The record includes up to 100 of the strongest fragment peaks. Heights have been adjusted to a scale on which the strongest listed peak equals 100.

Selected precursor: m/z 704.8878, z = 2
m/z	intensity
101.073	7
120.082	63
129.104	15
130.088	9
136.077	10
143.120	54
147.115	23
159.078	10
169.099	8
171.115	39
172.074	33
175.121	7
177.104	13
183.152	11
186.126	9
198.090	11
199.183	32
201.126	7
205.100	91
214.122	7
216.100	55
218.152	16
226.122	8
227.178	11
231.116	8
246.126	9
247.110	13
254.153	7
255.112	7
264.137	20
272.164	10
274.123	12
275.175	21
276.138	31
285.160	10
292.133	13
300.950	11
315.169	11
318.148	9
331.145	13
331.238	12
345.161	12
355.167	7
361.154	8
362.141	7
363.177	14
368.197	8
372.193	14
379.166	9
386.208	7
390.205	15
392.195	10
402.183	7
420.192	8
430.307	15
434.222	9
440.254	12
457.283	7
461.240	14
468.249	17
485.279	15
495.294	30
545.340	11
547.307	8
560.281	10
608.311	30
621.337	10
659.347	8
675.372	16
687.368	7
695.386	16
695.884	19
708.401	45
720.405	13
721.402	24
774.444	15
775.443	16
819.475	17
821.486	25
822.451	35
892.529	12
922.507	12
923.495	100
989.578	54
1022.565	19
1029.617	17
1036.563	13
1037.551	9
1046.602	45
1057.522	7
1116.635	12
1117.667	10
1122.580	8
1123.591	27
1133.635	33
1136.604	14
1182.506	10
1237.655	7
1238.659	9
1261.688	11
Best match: FGASGPAIYDVLAK
Probability correct: 99%
Formula: C66H101N15O19; Theoretical neutral mass: 1407.7398 Da; Explained intensity: 41%; Organism: Leuconostoc gelidum; Observed mass: 1407.761 Da; Stretches of unproven order: none
Marked peaks: 205.100 (b2) | 120.082 (imm F) | 216.100 (GAS internal) | 989.578 (y9) | 1046.602 (y10) | 708.401 (y6) | 1133.635 (y11) | 276.138 (b3) | 495.294 (y9++) | 821.486 (y7) | 147.115 (y1) | 695.884 (p-H2O++) | 218.152 (y2) | 430.307 (y4) | 129.104 (y1-H2O) | 177.104 (a2) | 345.161 (b4-H2O) | 331.238 (y3) | 892.529 (y8) | 545.340 (y5) | 198.090 (GAS-H2O internal) | 1261.688 (y13) | 136.077 (imm Y) | 392.195 (a5) | 560.281 (PAIYD internal) | 130.088 (y1-NH3) | 659.347 (PAIYDV internal) | 420.192 (b5) | 226.122 (GPA internal) | 201.126 (y2-NH3) | 402.183 (b5-H2O)
Apparently also in the isolation window: GITNVTTIFADGAK, 2+, precursor 704.39. Ions: 171.115 (b2) | 272.164 (b3) | 275.175 (y3) | 386.208 (b4) | 390.205 (y4) | 461.240 (y5) | 485.279 (b5) | 608.311 (y6) | 822.451 (y8) | 923.495 (y9) | 1022.565 (y10) | 1136.604 (y11) | 1237.655 (y12)

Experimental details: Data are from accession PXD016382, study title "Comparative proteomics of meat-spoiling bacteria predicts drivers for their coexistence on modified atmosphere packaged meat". Sample conditions: material: bacterial cells; medium: meat simulation medium; time: exponential growth phase. The enzyme used for digestion was trypsin. Instrument: Q Exactive HF-X (fragmentation by HCD).